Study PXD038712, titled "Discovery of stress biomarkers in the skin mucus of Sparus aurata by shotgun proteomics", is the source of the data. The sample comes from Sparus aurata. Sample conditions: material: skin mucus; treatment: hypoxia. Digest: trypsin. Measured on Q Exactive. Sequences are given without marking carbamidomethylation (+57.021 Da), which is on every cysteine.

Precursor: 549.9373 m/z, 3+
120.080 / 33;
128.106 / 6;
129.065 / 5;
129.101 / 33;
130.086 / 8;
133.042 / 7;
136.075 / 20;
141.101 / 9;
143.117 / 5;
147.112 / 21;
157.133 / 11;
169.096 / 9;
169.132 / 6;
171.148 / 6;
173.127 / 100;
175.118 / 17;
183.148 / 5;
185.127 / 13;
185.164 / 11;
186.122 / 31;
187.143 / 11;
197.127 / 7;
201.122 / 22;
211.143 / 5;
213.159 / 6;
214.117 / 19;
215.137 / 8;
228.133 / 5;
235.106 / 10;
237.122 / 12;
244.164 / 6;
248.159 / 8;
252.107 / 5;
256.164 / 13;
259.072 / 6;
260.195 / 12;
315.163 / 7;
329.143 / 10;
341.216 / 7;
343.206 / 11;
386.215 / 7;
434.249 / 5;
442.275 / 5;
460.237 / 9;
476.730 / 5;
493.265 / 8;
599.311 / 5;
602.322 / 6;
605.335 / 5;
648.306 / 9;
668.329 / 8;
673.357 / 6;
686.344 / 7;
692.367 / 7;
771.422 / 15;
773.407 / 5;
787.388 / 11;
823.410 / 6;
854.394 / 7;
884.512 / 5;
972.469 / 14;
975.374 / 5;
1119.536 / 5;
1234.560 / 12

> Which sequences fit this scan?
1. TVNVDFGQTSSHDIK 0.99

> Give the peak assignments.
a2: 173.13
F immonium: 120.08
y1-H2O: 129.10
b2: 201.12
y1: 147.11
y9: 972.47
y2: 260.20
y11: 1234.56
y7: 787.39
int. NVD: 329.14
y1-NH3: 130.09
y6-H2O: 668.33
y6: 686.34
b3: 315.16
y10: 1119.54
y5: 599.31

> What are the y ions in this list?
y1, y2, y5, y6, y7, y9, y10 and y11.